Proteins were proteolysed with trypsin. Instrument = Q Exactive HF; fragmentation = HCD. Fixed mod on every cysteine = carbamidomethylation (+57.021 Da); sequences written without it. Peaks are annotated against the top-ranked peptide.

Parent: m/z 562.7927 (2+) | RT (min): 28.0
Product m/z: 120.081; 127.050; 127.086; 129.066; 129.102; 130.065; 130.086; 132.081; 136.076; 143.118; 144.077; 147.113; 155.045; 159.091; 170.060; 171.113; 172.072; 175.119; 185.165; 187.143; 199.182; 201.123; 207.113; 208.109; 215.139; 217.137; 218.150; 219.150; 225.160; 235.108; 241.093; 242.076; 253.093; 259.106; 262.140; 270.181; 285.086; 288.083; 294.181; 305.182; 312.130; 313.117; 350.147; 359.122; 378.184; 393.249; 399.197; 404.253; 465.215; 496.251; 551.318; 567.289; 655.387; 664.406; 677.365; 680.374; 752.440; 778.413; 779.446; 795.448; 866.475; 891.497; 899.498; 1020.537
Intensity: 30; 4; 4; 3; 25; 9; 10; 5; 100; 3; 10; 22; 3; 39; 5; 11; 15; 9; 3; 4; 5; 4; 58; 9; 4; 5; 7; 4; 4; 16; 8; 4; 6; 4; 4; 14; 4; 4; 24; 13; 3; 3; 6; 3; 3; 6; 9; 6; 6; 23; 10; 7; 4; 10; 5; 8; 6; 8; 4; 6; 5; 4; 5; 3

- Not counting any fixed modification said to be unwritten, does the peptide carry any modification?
  None.

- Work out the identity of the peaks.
  y1 +K at 147.113; y2 +A at 218.150; y3 +S at 305.182; y4 +V at 404.253; y5 +F at 551.318; y6 +L at 664.406; y7 +M at 795.448; y8 +A at 866.475; b2 +NG at 172.072; b3 +S at 259.106; y1-H2O at 129.102; y1-NH3 at 130.086; y2-NH3 at 201.123; y7-NH3 at 778.413; b2-NH3 at 155.045; b3-H2O at 241.093; b3-NH3 at 242.076; b4-H2O at 312.130; b4-NH3 at 313.117; a2 at 144.077; imm(F) at 120.081

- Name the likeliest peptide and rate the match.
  {"NGSAMLFVSAK": 0.99}
Probably mixed in: AYWDDGAQVLAPHDK, charge 3, m/z 562.60; its peaks: b2 at 235.108; y2 at 262.140; y3 at 399.197; y4 at 496.251; y5 at 567.289; y6 at 680.374; y7 at 779.446